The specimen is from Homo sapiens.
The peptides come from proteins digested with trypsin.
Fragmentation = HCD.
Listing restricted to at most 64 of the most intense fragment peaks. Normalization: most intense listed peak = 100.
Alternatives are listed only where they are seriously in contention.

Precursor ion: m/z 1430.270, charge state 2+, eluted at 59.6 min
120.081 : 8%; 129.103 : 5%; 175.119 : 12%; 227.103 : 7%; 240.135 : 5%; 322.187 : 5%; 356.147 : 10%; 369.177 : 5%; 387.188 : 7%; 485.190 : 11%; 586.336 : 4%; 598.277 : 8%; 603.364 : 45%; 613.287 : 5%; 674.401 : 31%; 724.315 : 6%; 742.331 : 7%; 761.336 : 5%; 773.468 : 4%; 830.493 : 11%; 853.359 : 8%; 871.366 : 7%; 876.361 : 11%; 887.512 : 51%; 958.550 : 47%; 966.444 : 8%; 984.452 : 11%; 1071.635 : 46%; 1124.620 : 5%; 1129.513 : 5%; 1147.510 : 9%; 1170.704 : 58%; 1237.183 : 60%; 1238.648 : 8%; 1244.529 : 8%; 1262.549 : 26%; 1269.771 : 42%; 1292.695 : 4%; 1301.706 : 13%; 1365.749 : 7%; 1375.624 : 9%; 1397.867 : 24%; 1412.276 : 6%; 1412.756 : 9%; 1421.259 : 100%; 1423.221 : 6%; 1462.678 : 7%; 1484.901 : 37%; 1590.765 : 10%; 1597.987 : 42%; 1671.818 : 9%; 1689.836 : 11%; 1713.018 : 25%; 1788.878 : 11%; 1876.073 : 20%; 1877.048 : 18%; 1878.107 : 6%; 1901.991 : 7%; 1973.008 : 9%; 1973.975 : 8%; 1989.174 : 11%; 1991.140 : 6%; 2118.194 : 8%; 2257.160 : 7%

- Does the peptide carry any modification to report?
  The answer is no.

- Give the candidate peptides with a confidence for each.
  - EKEPEEELYDLSKVVLAGGVAPALFR (confidence 99%)

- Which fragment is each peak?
  175.119 (y1), 322.187 (y2), 603.364 (y5), 674.401 (y6), 773.468 (y7), 830.493 (y8), 887.512 (y9), 958.550 (y10), 1071.635 (y11), 1170.704 (y12), 1269.771 (y13), 1397.867 (y14), 1484.901 (y15), 1597.987 (y16), 1713.018 (y17), 1876.073 (y18), 1989.174 (y19), 2118.194 (y20), 1237.183 (y23++), 1301.706 (y24++), 1365.749 (y25++), 387.188 (b3), 613.287 (b5), 742.331 (b6), 871.366 (b7), 984.452 (b8), 1147.510 (b9), 1262.549 (b10), 1375.624 (b11), 1462.678 (b12), 1590.765 (b13), 1689.836 (b14), 1788.878 (b15), 1901.991 (b16), 1973.008 (b17), 2257.160 (b21), 586.336 (y5-NH3), 1292.695 (y24-H2O++), 240.135 (b2-H2O), 369.177 (b3-H2O), 724.315 (b6-H2O), 853.359 (b7-H2O), 966.444 (b8-H2O), 1129.513 (b9-H2O), 1244.529 (b10-H2O), 1671.818 (b14-H2O), 1421.259 (p-H2O++), 227.103 (internal EP), 356.147 (internal EPE), 485.190 (internal EPEE), 598.277 (internal PEEEL), 761.336 (internal PEEELY), 120.081 (immonium F)

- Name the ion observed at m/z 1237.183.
  For m/z 1237.183, the assignment is y23++: the last 23 residues (PEEELYDLSKVVLAGGVAPALFR), charge 2+.

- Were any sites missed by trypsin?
  The missed-cleavage count is 2, with no cut after K2 and K13.